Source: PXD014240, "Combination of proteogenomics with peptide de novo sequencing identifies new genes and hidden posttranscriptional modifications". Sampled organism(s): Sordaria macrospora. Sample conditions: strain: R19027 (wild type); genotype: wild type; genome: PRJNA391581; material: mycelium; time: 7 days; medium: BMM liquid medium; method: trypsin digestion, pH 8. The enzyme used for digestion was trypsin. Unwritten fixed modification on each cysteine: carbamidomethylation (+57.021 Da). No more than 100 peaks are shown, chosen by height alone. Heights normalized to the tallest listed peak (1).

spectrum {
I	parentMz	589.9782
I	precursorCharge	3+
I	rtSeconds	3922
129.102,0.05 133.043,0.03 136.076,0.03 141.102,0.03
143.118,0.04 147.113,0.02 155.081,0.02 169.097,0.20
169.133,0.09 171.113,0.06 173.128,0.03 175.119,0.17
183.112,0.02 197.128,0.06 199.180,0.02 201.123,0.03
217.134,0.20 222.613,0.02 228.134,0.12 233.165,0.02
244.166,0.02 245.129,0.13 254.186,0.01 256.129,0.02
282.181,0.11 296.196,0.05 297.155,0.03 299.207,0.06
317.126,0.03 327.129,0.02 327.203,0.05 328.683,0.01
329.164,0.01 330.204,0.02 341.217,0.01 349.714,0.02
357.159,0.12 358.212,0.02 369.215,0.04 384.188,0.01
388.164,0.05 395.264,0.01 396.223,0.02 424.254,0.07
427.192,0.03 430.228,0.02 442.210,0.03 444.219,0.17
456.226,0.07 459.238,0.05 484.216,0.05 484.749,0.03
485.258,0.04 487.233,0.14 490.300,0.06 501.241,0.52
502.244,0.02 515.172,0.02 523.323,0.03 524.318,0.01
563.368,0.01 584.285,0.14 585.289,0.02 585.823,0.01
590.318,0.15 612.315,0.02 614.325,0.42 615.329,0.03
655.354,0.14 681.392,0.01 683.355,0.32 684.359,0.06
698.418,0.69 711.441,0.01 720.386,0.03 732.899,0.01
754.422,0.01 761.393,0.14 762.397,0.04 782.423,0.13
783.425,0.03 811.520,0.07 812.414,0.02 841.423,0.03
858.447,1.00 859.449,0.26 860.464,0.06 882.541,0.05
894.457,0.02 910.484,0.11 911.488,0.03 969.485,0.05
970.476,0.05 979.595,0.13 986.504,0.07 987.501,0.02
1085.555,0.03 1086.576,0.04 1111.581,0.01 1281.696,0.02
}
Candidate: VAGVCPVVQPFIGPGDR
Match probability: 99%
Elemental formula: C79H126N22O22S | Mass error: -0.6 ppm | Explained intensity: 68% | Bonds covered: 13 of 16 | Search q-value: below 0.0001 | Protein: AMP-dependent synthetase/ligase domain-containing protein (SMACR_01764, A0A8S9A0U6) | Species: Sordaria macrospora | Measured neutral mass: 1766.913 Da
Peak identities: 858.447 is y(8)+, 501.241 is y(5)+, 614.325 is y(6)+, 683.355 is b(7)+, 859.449 is y(8)+ 13C, 217.134 is internal PF-CO, 444.219 is y(4)+, 175.119 is y(1)+, 487.233 is b(5)+, 761.393 is y(7)+, 584.285 is b(6)+, 782.423 is b(8)+, 245.129 is internal PF, 357.159 is internal VCP, 228.134 is b(3)+, 910.484 is b(9)+, 169.133 is internal PV-CO, 424.254 is internal PVVQ, 456.226 is internal VCPV, 986.504 is y(9)+, 171.113 is b(2)+, 684.359 is b(7)+ 13C, 197.128 is internal PV, 299.207 is a(4)+, 969.485 is y(9)-NH3+, 388.164 is internal AGVC, 327.203 is b(4)+, 296.196 is internal PVV, 459.238 is a(5)+, 484.216 is y(5)-NH3+, 143.118 is a(2)+, 762.397 is y(7)+ 13C, 427.192 is y(4)-NH3+, 133.043 is immonium C(cam), 317.126 is internal GVC, 911.488 is b(9)+ 13C, 615.329 is y(6)+ 13C, 841.423 is y(8)-NH3+, 484.749 is y(9)-H2O++, 783.425 is b(8)+ 13C, 502.244 is y(5)+ 13C, 155.081 is internal GP, 358.212 is internal PFI, 585.289 is b(6)+ 13C, 1281.696 is y(12)+, 222.613 is y(4)++, 327.129 is internal GPGD, 987.501 is y(9)+ 13C